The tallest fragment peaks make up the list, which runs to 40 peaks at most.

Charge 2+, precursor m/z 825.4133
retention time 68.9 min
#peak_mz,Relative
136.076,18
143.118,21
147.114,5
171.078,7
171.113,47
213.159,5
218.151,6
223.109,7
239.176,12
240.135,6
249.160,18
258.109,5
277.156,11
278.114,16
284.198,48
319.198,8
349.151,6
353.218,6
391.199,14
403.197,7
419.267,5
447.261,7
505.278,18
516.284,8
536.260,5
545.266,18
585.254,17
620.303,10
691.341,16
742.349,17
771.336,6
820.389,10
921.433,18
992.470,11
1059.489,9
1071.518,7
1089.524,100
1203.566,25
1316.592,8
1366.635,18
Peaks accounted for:
147.114  y1
218.151  y2
319.198  y3
505.278  y4
620.303  y5
691.341  y6
820.389  y7
921.433  y8
992.470  y9
1089.524  y10
545.266  y10^2+
1203.566  y11
1366.635  y12
171.113  b2
284.198  b3
447.261  b4
1071.518  y10-H2O
536.260  y10-H2O^2+
143.118  a2
419.267  a4
213.159  internal-VI
249.160  internal-IY-CO
277.156  internal-IY
278.114  internal-YN
391.199  internal-IYN
585.254  internal-PATQ[+0.9840]AD
136.076  Imm-Y
Candidate: AVIYNPATQ[+0.9840]ADWTAK - 0.99
Precursor mass error: +1.4 ppm
Explained intensity: 83%
Bonds covered: 13 of 14
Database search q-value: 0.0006
Neutral mass: 1648.812 Da

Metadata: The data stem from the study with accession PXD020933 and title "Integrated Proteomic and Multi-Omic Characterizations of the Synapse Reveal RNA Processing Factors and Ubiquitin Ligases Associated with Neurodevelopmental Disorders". The study's record names Homo sapiens and Mus musculus. Sample conditions: material: cortex; genotype: wild type; treatment: immunoprecipitation with anti-CUL3; time: adult; extract: immunoprecipitate. Proteolytic enzyme: trypsin. Run on Q Exactive, fragmented with HCD.